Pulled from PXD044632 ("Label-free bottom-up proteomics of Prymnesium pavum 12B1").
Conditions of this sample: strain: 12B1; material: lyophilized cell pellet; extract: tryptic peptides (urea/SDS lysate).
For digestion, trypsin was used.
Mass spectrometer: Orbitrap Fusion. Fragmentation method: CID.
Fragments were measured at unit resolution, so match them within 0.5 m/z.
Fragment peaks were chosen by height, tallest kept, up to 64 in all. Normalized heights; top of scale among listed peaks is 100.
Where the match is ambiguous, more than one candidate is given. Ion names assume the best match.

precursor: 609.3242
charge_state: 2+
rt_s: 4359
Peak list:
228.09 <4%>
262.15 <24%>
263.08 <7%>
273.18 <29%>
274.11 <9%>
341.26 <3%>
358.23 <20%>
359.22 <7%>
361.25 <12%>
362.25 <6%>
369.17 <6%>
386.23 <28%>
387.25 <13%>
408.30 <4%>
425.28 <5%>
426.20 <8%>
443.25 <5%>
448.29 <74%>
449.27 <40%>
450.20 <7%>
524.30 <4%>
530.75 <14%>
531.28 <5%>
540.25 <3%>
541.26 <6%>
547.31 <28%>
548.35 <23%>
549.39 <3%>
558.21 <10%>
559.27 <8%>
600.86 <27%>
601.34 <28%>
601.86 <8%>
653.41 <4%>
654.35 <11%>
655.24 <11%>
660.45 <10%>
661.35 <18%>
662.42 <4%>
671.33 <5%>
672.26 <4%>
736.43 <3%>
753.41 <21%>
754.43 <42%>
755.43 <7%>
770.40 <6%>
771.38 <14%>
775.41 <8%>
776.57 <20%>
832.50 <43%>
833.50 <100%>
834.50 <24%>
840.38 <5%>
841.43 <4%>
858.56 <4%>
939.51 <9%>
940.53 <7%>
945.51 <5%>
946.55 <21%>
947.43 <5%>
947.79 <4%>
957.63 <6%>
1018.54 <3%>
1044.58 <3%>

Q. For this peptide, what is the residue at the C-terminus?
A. The residue is arginine (R).

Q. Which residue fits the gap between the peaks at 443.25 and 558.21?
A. With a residue mass of 115.03, aspartate (D) matches the gap of 114.96.

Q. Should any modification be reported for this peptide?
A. No reportable modification.

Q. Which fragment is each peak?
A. 262.15 = y2; 273.18 = b3; 358.23 = a4; 361.25 = y3; 369.17 = b4-NH3; 386.23 = b4; 425.28 = b5-H2O; 426.20 = b5-NH3; 443.25 = b5; 448.29 = y4; 540.25 = b6-H2O; 541.26 = b6-NH3; 547.31 = y5; 558.21 = b6; 653.41 = b7-H2O; 654.35 = b7-NH3; 660.45 = y6; 671.33 = b7; 753.41 = b8-NH3; 770.40 = b8; 775.41 = y7; 832.50 = y8; 840.38 = b9-NH3; 939.51 = b10-NH3; 940.53 = b10-NH3+i; 945.51 = y9

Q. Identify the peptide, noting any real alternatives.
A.
1. TGNLGDLVSVSR [very high]

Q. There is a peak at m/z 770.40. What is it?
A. The identity of the m/z 770.40 peak is b8: the first 8 residues (TGNLGDLV), charge 1+.

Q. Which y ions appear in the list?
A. y2, y3, y4, y5, y6, y7, y8 and y9.